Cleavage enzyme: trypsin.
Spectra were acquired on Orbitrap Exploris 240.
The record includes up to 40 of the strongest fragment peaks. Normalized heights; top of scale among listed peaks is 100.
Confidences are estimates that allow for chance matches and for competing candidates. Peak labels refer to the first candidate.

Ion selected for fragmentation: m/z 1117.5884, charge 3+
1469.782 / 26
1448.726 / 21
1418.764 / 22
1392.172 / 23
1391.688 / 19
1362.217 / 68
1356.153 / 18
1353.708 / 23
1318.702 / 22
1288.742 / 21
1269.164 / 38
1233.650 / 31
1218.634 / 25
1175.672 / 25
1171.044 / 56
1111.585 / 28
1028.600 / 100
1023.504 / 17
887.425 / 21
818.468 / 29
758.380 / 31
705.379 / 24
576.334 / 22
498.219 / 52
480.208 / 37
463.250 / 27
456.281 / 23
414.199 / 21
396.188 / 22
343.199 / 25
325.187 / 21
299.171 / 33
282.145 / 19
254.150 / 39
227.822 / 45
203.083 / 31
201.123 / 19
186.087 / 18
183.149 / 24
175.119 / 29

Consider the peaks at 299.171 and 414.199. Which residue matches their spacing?
The spacing of 115.028 matches aspartate (D), whose residue mass is 115.027.

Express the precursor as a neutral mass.
The calculation (m/z − 1.00728) × 3 returns 3349.743 Da.

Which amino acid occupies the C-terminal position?
It is lysine (K).

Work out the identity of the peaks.
463.250 = y5, 576.334 = y6 +L, 705.379 = y7 +E, 818.468 = y8 +L, 1028.600 = y10 +PI, 1175.672 = y11 +F, 1288.742 = y12 +L, 1218.634 = y22++, 1269.164 = y23++ +T, 1318.702 = y24++ +V, 1362.217 = y25++ +S, 1418.764 = y26++ +I, 186.087 = b2 +QG, 299.171 = b3 +L, 414.199 = b4 +D, 201.123 = y2-NH3, 1353.708 = y25-NH3++, 282.145 = b3-NH3, 396.188 = b4-H2O, 498.219 = b5-NH3, 1023.504 = b19-NH3++, 1111.585 = p-H2O+++

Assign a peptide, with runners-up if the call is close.
QGLDTISVTGNVLRDYNTDLFPILELGTSAK
Confidence: 99%

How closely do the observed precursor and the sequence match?
Calculation gives m/z 1117.5875, hence an error of +0.8 ppm.

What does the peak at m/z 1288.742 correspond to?
That peak, m/z 1288.742, is y12: the last 12 residues (LFPILELGTSAK), charge 1+.